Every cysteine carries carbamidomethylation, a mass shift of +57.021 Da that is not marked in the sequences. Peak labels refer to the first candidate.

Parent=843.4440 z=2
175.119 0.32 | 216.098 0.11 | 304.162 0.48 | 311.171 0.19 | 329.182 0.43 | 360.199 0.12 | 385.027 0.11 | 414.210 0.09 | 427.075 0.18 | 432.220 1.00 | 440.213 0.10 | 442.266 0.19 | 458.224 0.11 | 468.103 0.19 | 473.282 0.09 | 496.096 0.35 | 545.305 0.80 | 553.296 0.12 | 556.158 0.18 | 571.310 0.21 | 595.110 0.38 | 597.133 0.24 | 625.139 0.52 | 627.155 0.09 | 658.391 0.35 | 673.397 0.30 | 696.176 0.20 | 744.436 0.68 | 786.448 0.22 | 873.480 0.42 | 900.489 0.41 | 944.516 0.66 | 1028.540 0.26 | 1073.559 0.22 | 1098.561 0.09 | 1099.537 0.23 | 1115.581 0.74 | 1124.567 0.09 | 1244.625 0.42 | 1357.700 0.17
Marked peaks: y1 +R at 175.12 | y2 +E at 304.16 | y3 +Q at 432.22 | y4 +L at 545.31 | y5 +L at 658.39 | y6 +Q at 786.45 | y7 +N at 900.49 | y8 +Q at 1028.54 | y9 +S at 1115.58 | y10 +E at 1244.63 | y11 +L at 1357.70 | b3 +LSQ at 329.18 | b4 +L at 442.27 | b5 +E at 571.31 | y3-18 at 414.21 | y9-17 at 1098.56 | b3-18 at 311.17 | b5-18 at 553.30 | b10-17 at 1124.57 | SQ internal at 216.10 | SQLE internal at 458.22
ID: LSQLESQNQLLQER
Estimated probability: 99%
Modified residues: none | Chemical formula: C70H120N22O26 | Theoretical neutral mass: 1684.8744 Da | Precursor mass error: -0.6 ppm | Explained intensity: 56% | Cleavages seen: 11 of 13 | From protein: Cingulin (CGN, Q9P2M7) | Protein positions: 1047-1060 | Species: Homo sapiens | Observed mass: 1684.873 Da | Order taken from the database: L1-Q3

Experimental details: The sample material stems from Homo sapiens. Fragmentation | HCD.